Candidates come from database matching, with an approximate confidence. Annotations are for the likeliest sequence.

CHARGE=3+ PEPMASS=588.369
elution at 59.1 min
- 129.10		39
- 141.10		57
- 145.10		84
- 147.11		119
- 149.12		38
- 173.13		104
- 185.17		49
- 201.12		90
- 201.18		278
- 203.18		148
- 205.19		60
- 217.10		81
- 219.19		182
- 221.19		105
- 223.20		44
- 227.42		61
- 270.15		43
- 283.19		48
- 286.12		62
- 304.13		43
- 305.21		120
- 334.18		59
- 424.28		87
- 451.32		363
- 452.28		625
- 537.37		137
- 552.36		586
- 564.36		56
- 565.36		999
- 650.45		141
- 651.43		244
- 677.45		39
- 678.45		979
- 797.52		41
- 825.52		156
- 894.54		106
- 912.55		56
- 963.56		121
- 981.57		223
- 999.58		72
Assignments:
173.13	SL-28 internal
201.12	SL internal
305.21	intact tag
424.28	a1
451.32	y1
452.28	b1
537.37	a2
552.36	y2
565.36	b2
650.45	a3
651.43	y3
678.45	b3
797.52	a4
825.52	b4
894.54	b5-18
912.55	b5
981.57	b6-18
999.58	b6
Interpretation: [iTRAQ8plex]-FLLFSSLVTK[iTRAQ8plex] - 99%
Modifications: an iTRAQ 8-plex tag on the N-terminus and an iTRAQ 8-plex tag on K10 | Monoisotopic mass: 1762.0854 Da | Order taken from the database: none

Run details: The sample derives from Capra hircus. Sample conditions: strain: Anhui white goat; material: ovary; itraq mix: prepubertal and pubertal ovaries. The proteins had been digested by trypsin. For these measurements the instrument was Q Exactive HF.